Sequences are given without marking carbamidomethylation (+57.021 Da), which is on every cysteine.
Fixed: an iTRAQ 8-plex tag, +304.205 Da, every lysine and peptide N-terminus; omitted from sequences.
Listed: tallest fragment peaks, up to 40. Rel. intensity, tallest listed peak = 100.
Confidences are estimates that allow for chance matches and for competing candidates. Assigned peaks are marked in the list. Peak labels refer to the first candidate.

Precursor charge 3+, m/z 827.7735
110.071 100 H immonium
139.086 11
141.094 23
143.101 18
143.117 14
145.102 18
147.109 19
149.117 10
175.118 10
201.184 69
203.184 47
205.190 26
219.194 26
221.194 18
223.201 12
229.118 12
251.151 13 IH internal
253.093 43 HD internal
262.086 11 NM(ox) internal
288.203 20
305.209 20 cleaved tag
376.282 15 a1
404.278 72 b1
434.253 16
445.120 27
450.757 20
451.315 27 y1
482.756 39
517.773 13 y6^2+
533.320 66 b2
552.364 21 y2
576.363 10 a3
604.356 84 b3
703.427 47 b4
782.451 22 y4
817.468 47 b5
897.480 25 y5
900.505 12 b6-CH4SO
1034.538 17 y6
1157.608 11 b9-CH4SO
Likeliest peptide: VEAVNM(ox)AEGIIHDTETK
Confidence: 0.99
Formula: C92[13C]14H177N27[15N]2O36S
Intensity explained: 60%
Neutral mass: 2480.299 Da
Order not fixed by the main ion series: M6-I11, T14-E15

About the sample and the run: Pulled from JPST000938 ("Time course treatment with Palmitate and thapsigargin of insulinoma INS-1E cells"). Source organism: Rattus rattus. Proteolysis was carried out with trypsin. The mass spectrometer used was LTQ Orbitrap Velos, with HCD as the fragmentation method.